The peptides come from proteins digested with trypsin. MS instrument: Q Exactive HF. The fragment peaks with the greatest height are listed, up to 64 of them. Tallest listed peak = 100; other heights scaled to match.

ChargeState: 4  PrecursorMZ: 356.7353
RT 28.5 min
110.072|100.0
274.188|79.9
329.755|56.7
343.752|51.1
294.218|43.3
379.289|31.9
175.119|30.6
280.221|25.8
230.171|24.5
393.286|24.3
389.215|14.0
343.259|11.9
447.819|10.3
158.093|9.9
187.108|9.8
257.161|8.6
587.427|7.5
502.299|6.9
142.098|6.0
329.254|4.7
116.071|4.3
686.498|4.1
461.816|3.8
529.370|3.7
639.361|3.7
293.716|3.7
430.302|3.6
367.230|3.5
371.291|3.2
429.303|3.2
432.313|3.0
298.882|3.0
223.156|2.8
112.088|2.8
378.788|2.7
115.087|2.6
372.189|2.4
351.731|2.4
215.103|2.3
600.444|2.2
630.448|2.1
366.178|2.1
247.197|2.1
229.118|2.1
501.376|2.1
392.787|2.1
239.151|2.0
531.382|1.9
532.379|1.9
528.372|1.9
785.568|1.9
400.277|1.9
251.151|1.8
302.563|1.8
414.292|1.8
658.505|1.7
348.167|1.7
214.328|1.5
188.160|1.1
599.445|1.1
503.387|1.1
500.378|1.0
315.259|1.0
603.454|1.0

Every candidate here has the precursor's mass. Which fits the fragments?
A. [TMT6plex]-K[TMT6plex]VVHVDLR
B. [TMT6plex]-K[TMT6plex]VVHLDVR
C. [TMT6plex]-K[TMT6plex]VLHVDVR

Answer: B, [TMT6plex]-K[TMT6plex]VVHLDVR.

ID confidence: almost certain
Peak identities:
m/z 110.072: H immonium
m/z 112.088: R-NH3 immonium
m/z 158.093: y1-NH3+
m/z 175.119: y1+
m/z 187.108: internal-DV-CO
m/z 215.103: internal-DV
m/z 223.156: internal-HL-CO
m/z 229.118: internal-LD
m/z 230.171: whole tag
m/z 251.151: internal-HL
m/z 257.161: y2-NH3+
m/z 274.188: y2+
m/z 294.218: b1++
m/z 343.752: b2++
m/z 366.178: internal-HLD
m/z 372.189: y3-NH3+
m/z 389.215: y3+
m/z 393.286: b3++
m/z 461.816: b4++
m/z 502.299: y4+
m/z 587.427: b1+
m/z 639.361: y5+
m/z 658.505: a2+
m/z 686.498: b2+
m/z 785.568: b3+